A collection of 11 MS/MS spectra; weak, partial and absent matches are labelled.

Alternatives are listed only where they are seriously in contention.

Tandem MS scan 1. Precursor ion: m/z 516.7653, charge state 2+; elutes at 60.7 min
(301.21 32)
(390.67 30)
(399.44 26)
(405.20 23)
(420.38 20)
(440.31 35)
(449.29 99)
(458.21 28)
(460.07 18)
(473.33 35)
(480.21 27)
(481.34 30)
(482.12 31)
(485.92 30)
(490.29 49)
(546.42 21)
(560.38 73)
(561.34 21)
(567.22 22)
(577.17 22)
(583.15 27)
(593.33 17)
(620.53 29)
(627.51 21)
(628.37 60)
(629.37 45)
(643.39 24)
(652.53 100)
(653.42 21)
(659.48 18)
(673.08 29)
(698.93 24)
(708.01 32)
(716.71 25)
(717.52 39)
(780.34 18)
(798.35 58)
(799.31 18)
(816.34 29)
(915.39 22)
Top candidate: VNPESTTSVV - probable
What each peak is: 405.20 = y4; 593.33 = y6; 440.31 = b4; 628.37 = b6; 816.34 = b8; 915.39 = b9

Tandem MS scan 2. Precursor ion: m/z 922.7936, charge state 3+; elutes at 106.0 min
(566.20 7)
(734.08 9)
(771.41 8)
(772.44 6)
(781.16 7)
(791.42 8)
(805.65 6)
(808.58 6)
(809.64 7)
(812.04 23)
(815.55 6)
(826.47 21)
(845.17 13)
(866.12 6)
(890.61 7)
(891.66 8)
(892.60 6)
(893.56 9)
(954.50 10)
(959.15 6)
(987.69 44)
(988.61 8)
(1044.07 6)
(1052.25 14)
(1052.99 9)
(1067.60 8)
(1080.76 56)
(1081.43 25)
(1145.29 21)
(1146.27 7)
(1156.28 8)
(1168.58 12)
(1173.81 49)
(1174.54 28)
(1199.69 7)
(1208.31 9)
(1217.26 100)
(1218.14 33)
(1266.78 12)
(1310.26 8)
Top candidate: FSVSGEGEGDATYGKLTLKFIC[+57.0215]TTGK - secure
What each peak is: 566.20 = y5; 826.47 = y7; 954.50 = y8; 1067.60 = y9; 1168.58 = y10; 734.08 = y13++; 815.55 = y14++; 866.12 = y15++; 959.15 = y17++; 987.69 = y18++; 1052.25 = y19++; 1080.76 = y20++; 1145.29 = y21++; 1173.81 = y22++; 1217.26 = y23++; 812.04 = y23+++; 1266.78 = y24++; 845.17 = y24+++; 1310.26 = y25++; 1208.31 = y23-H2O++

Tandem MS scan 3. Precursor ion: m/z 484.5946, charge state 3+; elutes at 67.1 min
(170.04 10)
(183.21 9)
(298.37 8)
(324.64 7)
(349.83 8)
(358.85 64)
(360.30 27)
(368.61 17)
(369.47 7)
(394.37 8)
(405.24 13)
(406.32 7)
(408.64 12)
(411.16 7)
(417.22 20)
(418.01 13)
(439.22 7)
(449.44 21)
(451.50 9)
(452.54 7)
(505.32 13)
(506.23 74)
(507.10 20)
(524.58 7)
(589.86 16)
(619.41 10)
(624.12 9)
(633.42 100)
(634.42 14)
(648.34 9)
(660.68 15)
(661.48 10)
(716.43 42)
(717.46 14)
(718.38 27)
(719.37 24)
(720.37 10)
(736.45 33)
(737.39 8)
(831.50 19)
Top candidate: DSRFLTINIMNK - favoured
What each peak is: 505.32 = y4; 506.23 = b4; 417.22 = y7++ or b7++; 619.41 = y5 or b5; 507.10 = b4 isotope

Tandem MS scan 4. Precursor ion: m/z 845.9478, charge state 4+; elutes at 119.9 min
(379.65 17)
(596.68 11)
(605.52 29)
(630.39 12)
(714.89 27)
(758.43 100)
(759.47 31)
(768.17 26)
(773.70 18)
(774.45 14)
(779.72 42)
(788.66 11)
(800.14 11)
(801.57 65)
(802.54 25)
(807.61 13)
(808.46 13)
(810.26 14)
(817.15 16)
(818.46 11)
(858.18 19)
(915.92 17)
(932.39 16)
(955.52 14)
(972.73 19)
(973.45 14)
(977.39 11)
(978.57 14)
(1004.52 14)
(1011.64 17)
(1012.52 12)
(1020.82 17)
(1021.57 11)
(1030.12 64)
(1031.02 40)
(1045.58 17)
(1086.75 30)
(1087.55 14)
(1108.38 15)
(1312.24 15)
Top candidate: MFPTIRVSFSGVDPEAKYIVLMDIVPVDNK - uncertain
What each peak is: 972.73 = y17++; 1030.12 = y18++; 1108.38 = y20++; 817.15 = y22+++; 932.39 = b8; 1004.52 = b18-H2O++; 768.17 = y21+++ or b14++

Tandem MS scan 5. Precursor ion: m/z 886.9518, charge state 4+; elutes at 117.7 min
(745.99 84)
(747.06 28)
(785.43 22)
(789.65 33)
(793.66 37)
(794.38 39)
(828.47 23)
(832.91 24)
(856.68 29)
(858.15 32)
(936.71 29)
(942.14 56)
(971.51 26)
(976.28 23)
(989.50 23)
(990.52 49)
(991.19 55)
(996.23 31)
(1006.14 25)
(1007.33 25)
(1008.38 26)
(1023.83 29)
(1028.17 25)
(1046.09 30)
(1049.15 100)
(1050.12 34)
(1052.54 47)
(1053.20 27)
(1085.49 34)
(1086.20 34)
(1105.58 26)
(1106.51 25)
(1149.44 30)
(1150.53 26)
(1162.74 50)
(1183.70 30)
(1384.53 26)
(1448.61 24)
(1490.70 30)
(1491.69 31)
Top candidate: AM[+15.9949]SRPILYSNWLSKDYIPVDQEELRDYVK - probable
What each peak is: 793.66 = y6; 1490.70 = y12; 745.99 = y12++; 1049.15 = y17++; 1105.58 = y18++; 996.23 = y24+++; 785.43 = b7; 1149.44 = b10; 1448.61 = b12; 832.91 = b14++; 971.51 = b16++; 1028.17 = b17++; 1183.70 = b20++; 789.65 = b20+++; 1150.53 = b10 isotope; 1491.69 = y12 isotope

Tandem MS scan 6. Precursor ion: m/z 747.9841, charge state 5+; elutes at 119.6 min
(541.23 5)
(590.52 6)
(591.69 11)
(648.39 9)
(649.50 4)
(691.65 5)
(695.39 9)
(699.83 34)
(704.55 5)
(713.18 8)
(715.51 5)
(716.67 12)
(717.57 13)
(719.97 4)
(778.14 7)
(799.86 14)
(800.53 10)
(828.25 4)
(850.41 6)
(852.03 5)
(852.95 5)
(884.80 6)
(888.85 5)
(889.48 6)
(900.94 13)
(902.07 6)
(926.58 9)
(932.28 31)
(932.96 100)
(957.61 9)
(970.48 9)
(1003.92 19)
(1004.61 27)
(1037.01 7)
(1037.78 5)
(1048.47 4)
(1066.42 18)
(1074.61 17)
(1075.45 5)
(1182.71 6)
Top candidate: LAENLSVTLPAASHAIPHLTTSEMDFC[+57.0215]IELGNKR - probable
What each peak is: 799.86 = y13++; 850.41 = y14++; 900.94 = y15++; 957.61 = y16++; 1074.61 = y18++; 970.48 = y26+++; 1003.92 = y27+++; 541.23 = b5; 828.25 = b8; 716.67 = y18+++ or y6

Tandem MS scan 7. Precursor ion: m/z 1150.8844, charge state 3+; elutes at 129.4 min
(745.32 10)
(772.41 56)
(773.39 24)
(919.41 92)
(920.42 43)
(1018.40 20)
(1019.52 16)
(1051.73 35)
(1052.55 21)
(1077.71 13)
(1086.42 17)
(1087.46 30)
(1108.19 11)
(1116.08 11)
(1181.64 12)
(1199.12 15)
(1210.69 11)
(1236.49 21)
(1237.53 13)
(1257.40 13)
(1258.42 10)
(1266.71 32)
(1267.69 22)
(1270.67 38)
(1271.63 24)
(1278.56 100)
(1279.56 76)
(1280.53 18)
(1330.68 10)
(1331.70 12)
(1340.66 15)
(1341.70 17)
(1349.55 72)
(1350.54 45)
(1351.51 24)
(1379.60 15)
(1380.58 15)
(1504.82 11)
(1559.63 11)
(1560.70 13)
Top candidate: LTAAC[+57.0215]FDRWDLPLSDM[+15.9949]YTPYVFPSENGLR - probable
What each peak is: 772.41 = y7; 919.41 = y8; 1018.40 = y9; 1181.64 = y10; 1278.56 = y11; 1379.60 = y12; 1051.73 = y18++; 1108.19 = y19++; 1236.49 = b10; 1349.55 = b11; 1559.63 = b13; 1087.46 = b18++; 1266.71 = b21++; 773.39 = y7 isotope; 920.42 = y8 isotope; 1019.52 = y9 isotope; 1237.53 = b10 isotope; 1279.56 = y11 isotope; 1350.54 = b11 isotope; 1560.70 = b13 isotope

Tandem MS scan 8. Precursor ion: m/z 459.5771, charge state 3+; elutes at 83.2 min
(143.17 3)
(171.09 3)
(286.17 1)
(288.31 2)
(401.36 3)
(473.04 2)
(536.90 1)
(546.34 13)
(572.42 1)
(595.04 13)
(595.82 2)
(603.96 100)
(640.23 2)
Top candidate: GLDDTVSIASRSR - probable
What each peak is: 546.34 = y10++; 603.96 = y11++; 171.09 = b2; 286.17 = b3; 595.04 = y11-H2O++; 143.17 = a2

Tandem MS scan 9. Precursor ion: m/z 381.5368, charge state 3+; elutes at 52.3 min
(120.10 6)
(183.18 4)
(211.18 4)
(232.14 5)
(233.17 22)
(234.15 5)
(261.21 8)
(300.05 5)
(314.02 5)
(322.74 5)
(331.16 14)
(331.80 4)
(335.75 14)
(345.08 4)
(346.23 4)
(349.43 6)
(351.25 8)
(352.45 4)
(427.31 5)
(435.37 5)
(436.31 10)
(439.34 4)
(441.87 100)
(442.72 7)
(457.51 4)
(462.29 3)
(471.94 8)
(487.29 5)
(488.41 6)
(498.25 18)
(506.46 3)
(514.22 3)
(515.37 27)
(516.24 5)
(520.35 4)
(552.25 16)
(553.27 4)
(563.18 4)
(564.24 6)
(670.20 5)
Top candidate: FLIVAHDDGR - probable
What each peak is: 232.14 = y2; 462.29 = y4; 670.20 = y6; 335.75 = y6++; 441.87 = y8++; 498.25 = y9++; 261.21 = b2; 233.17 = a2; 346.23 = a3

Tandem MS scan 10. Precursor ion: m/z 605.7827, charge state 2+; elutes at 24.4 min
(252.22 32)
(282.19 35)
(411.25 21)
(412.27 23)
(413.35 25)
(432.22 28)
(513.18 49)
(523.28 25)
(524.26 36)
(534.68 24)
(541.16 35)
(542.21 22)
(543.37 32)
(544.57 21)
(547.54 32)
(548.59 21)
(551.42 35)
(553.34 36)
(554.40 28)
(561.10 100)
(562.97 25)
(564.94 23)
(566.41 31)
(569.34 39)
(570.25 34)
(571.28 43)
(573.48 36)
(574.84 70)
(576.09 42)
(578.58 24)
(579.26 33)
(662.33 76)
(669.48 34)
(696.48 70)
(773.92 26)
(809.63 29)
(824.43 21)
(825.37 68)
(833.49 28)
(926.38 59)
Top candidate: none found

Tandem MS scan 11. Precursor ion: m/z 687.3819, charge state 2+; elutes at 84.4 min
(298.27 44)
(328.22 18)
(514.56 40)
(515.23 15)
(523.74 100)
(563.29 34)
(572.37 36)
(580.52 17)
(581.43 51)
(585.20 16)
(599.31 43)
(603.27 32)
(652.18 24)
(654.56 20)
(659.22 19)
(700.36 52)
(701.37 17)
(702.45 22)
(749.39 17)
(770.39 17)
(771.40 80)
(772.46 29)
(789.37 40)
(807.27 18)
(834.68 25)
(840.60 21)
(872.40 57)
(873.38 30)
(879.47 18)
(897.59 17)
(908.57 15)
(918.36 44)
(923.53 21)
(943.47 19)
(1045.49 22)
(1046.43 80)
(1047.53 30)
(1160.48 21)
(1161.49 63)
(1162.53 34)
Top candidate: no reliable match

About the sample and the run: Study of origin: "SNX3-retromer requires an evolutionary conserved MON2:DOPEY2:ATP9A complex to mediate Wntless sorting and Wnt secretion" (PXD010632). The material is from Homo sapiens. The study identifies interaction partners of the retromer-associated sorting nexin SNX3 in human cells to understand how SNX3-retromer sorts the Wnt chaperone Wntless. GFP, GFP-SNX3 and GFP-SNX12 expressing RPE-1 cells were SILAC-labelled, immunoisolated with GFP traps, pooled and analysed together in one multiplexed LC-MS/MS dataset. SILAC-labelled (light/medium/heavy) RPE-1 cells lysed in NP40 buffer; GFP nanotrap immunoisolation; pooled beads eluted in LDS buffer; SDS-PAGE separation; LC-MS/MS on LTQ Orbitrap Velos. The protein sample was treated with trypsin for digestion. Mass spectrometer LTQ Orbitrap Velos, fragmentation CID. Fragment tolerance: 0.5 m/z.